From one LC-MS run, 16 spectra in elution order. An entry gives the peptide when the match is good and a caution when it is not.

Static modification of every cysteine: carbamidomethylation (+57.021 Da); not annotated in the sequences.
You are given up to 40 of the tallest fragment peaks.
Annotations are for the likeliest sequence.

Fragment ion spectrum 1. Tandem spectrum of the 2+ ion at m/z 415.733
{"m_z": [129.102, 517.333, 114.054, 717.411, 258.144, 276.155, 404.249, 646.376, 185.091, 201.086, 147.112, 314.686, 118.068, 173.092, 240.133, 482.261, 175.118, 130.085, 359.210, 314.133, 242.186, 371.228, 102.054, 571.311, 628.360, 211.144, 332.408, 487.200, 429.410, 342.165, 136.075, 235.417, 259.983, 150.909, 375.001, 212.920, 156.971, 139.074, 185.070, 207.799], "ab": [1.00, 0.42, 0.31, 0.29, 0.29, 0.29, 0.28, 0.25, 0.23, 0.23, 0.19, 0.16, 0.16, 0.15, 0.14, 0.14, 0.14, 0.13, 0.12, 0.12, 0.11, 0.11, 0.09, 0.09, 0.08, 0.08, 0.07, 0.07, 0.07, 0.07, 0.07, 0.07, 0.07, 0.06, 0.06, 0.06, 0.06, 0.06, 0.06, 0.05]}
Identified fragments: y1 +K (147.112); y2 +E (276.155); b2 +KI (242.186); b3 +E (371.228); y1-H2O (129.102); y1-NH3 (130.085); y2-H2O (258.144); E immonium (102.054)
Ranked matches:
  KIEPSEK | 0.30

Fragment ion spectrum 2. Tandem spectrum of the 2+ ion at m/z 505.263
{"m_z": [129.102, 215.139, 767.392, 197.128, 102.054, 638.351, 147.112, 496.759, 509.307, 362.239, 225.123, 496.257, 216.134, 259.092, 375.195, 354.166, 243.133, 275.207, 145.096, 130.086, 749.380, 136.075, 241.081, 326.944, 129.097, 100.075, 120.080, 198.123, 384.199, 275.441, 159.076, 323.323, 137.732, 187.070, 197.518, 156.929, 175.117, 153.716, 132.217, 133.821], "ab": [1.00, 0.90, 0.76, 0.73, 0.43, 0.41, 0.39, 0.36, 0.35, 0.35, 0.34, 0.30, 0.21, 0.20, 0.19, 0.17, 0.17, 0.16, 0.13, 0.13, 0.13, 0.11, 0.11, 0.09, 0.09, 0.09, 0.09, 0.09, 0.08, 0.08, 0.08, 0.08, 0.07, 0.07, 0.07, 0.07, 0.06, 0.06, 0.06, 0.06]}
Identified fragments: y1 +K (147.112); y2 +K (275.207); y3 +S (362.239); y4 +F (509.307); y5 +E (638.351); y6 +E (767.392); y6 2+ (384.199); b2 +EL (243.133); y1-H2O (129.102); y1-NH3 (130.086); y6-H2O (749.380); y6-H2O 2+ (375.195); b2-H2O (225.123); b3-H2O (354.166); a1 (102.054); a2 (215.139); precursor-H2O 2+ (496.257); internal SK-H2O (198.123); internal SK (216.134); internal EE-H2O (241.081); internal EE (259.092); F immonium (120.080); precursor-H2O 2+ isotope (496.759)
Ranked matches:
  ELEEFSKK | 0.99

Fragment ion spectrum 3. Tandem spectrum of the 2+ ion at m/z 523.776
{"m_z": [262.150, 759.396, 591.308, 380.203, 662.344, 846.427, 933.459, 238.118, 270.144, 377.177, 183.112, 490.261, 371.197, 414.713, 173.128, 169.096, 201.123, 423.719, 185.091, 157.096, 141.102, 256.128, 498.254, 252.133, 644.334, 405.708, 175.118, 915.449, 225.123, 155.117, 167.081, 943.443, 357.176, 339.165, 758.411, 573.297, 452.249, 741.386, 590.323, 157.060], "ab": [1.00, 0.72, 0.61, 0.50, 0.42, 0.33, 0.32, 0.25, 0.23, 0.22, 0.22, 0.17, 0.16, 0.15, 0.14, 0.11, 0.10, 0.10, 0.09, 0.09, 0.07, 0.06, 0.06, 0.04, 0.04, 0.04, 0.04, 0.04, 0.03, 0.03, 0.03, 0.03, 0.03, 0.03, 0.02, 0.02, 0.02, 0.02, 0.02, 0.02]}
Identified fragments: y1 +R (175.118); y2 +S (262.150); y8 (933.459); b3 +LEQ (371.197); y8-H2O (915.449); b2-H2O (225.123)
Ranked matches:
  LEQTEIASR | 0.30

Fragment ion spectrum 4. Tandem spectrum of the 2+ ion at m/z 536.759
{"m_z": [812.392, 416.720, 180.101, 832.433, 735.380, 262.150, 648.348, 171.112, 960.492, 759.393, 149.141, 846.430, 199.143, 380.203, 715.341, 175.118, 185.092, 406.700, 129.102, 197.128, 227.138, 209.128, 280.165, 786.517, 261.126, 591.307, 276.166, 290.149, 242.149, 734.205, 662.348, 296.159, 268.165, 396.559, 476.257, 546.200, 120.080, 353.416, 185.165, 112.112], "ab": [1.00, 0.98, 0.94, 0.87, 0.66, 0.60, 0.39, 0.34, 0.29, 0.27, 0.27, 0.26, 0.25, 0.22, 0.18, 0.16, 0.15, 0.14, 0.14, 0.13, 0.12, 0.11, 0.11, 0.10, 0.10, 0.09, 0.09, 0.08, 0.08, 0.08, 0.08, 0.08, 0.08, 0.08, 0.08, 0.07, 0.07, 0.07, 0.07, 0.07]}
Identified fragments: y1 +R (175.118); y2 +T (276.166); y5 +FYE (715.341); y6 +P (812.392); y6 2+ (406.700); b2 +IM[Oxidation] (261.126); b2-CH4SO (197.128); F immonium (120.080)
Ranked matches:
  IM[Oxidation]PFYETR | 0.65

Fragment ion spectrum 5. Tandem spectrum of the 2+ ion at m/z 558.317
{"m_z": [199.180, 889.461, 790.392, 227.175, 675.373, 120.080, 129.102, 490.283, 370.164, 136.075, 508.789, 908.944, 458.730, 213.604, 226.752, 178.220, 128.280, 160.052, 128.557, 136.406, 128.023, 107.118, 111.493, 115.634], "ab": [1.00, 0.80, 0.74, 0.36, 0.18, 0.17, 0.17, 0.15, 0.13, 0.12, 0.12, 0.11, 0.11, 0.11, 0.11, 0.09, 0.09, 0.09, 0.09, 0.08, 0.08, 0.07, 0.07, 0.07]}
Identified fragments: y7 (675.373); y8 +D (790.392); y9 +V (889.461); b2 +II (227.175); y1-H2O (129.102); a2 (199.180)
Ranked matches:
  IIVDGGVDLSK | 0.85

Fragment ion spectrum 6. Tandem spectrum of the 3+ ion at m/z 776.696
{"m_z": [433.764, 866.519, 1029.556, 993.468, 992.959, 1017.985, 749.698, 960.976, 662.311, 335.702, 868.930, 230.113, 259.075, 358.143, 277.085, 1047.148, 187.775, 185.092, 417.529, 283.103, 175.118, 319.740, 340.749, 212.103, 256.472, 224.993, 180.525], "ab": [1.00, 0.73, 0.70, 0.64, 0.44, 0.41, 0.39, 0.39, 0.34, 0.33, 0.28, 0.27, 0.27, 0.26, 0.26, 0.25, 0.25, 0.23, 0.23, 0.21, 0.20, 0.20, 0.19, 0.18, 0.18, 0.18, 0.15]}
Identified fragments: nothing assigned
Ranked matches: no confident match

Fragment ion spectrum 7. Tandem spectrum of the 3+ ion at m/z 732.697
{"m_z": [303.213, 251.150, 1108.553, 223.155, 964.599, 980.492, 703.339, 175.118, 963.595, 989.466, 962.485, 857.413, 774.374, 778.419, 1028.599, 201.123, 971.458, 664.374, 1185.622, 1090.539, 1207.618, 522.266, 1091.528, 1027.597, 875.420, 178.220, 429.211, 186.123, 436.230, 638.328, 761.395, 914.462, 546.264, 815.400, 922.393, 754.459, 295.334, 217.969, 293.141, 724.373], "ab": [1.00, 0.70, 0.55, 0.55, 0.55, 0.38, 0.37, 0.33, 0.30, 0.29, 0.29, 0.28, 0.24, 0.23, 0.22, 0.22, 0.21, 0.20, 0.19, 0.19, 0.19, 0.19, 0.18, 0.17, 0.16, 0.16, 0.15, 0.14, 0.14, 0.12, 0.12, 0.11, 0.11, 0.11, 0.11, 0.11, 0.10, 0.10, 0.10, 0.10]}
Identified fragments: nothing assigned
Ranked matches: no confident match

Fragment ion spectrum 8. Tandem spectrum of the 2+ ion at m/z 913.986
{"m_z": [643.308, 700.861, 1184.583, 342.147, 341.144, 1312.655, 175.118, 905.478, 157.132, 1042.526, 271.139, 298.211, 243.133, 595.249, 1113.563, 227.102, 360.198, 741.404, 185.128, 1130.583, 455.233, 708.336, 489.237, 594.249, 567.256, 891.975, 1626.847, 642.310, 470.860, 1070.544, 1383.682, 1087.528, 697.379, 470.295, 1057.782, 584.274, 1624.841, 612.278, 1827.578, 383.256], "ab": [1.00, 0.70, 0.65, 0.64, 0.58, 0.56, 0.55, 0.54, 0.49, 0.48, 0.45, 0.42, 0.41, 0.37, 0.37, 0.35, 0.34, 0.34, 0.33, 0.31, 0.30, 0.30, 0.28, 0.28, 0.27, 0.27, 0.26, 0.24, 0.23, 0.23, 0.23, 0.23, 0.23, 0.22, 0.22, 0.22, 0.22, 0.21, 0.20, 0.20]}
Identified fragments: y1 +R (175.118); y3 +NA (360.198); y4 +E (489.237); y10 (1130.583); y13 2+ +AQA (700.861); b2 +AI (185.128); b3 +I (298.211); b7 (697.379); y6-NH3 (741.404); y9-NH3 (1042.526); y10-NH3 (1113.563); y11-NH3 (1184.583); y12-NH3 (1312.655); y13-NH3 (1383.682); y15-H2O (1624.841); a2 (157.132); precursor-NH3 2+ (905.478); internal IE (243.133); internal AQA (271.139)
Ranked matches:
  AIIEAQAAAETIRENAR | 0.90

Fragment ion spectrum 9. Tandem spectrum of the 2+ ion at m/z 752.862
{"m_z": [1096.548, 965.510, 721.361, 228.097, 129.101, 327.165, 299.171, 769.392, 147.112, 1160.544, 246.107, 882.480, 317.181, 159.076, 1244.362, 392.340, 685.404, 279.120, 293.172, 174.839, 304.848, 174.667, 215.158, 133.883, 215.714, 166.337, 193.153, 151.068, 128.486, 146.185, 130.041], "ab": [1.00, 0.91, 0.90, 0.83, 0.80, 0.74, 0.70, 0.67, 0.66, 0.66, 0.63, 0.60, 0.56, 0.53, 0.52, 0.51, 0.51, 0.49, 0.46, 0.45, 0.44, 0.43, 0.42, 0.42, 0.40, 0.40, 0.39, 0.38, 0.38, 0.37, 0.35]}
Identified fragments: y1 +K (147.112); y6 (769.392); y7 +L (882.480); y9 +MM[Oxidation] (1160.544); b2 +TG (159.076); b3 +S (246.107); y1-H2O (129.101); y8-CH4SO (965.510); y9-CH4SO (1096.548); b3-H2O (228.097); b4-H2O (327.165)
Ranked matches:
  TGSVMM[Oxidation]LYKEMAK | 0.70
  TGSVM[Oxidation]MLYKEMAK | 0.30

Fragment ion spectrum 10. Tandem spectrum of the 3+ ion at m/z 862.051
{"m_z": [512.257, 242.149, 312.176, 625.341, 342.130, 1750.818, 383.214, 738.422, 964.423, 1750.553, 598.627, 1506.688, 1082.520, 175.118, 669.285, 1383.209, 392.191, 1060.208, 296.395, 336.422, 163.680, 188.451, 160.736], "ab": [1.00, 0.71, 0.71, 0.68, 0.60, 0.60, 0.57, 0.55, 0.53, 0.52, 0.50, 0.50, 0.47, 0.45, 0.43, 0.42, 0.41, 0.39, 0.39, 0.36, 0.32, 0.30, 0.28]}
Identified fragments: nothing assigned
Ranked matches: unassigned

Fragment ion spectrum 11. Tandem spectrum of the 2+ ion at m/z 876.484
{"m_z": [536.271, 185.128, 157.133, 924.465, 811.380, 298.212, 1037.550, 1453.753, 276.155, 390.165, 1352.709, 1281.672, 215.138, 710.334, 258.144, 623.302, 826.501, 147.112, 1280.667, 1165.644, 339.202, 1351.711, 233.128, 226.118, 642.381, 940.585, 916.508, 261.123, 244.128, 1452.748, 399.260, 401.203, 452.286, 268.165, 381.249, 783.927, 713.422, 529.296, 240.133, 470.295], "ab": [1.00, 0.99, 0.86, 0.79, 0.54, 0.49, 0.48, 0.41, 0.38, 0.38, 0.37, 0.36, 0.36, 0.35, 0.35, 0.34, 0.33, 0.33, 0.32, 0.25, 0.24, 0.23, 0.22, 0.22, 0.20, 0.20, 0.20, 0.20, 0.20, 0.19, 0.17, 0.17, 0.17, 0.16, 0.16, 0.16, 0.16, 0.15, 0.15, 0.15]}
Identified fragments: y1 +K (147.112); y8 (916.508)
Ranked matches:
  [Gln->pyro-Glu]-QQIKNQITLQENALK | 0.30
  LDKLEVNHNGALTSLK | 0.10
Looks chimeric with: ALLTADKIITSSPYEK, 2+, precursor 875.48. Ions: b2 (185.128); y2 (276.155); b3 (298.212); b4 (399.260); b5 (470.295); y4 (536.271); y5 (623.302); y6 (710.334); b7 (713.422); y7 (811.380); b8 (826.501); y8 (924.465); y9 (1037.550); y10 (1165.644); y11 (1280.667); y12 (1351.711)

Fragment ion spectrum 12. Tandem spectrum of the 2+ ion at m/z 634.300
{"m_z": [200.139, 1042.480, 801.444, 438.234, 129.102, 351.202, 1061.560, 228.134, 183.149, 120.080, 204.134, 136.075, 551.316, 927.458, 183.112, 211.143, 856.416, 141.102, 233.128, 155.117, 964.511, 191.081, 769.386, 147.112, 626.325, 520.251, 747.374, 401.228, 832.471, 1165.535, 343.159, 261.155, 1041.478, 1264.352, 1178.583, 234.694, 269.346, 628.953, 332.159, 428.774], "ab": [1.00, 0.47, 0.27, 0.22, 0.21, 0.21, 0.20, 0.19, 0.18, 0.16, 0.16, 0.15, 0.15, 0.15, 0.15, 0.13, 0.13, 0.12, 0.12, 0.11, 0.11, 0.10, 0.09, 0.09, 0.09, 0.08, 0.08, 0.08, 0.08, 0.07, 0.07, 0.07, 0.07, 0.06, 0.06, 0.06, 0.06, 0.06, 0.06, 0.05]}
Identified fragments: nothing assigned
Ranked matches: no peptide assigned

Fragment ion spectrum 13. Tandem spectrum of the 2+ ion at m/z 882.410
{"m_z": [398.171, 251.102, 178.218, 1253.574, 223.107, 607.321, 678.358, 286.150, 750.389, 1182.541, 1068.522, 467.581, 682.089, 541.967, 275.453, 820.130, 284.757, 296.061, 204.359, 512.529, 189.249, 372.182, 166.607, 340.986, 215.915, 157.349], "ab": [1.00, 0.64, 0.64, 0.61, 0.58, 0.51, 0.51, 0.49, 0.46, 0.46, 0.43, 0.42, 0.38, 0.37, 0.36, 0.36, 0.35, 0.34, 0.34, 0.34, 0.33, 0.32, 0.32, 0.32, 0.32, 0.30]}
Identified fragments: nothing assigned
Ranked matches: unassigned

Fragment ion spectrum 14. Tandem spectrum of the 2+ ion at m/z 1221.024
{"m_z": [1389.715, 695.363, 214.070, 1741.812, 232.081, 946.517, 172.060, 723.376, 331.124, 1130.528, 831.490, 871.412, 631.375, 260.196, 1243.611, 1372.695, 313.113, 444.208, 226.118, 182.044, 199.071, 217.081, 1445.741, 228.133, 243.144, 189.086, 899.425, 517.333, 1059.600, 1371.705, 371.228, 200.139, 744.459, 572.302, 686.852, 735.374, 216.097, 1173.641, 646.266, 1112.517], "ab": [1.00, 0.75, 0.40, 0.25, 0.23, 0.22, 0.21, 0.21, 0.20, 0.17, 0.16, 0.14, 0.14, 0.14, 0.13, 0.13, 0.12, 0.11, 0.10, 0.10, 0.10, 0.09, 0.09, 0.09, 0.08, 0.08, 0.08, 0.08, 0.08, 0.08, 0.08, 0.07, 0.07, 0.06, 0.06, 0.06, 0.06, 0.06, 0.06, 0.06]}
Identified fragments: nothing assigned
Ranked matches: unidentified

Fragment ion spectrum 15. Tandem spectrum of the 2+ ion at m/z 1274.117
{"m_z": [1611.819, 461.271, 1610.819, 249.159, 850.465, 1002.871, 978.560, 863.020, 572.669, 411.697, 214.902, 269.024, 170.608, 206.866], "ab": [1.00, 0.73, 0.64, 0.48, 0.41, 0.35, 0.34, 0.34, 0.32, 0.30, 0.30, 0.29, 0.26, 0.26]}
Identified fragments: y4 (461.271); y7 +EFI (850.465); y8 +K (978.560); y15 (1610.819); a2 (249.159); y15 isotope (1611.819)
Ranked matches:
  YINGSSDTVGGVTCASKEFINSLK | 0.60

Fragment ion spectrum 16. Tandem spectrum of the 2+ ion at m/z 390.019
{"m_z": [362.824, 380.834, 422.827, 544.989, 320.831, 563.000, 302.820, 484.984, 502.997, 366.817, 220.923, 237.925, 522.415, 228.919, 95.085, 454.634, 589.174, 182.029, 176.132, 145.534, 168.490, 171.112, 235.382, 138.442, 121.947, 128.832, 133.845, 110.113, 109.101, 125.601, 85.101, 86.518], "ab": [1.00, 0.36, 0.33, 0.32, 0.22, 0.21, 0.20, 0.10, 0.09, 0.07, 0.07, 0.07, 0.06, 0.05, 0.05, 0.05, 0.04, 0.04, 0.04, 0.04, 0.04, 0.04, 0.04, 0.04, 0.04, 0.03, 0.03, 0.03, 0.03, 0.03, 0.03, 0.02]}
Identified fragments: nothing assigned
Ranked matches: not identified

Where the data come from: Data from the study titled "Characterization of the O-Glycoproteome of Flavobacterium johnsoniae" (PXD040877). Source species: Flavobacterium johnsoniae UW101. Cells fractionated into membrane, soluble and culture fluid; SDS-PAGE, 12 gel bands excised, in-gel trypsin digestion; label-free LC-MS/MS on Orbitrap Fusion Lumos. Sample conditions: strain: UW101; extract: SDS-PAGE gel bands, trypsin digest. Protein digestion was performed with trypsin. Note that the instrument was Orbitrap Fusion Lumos.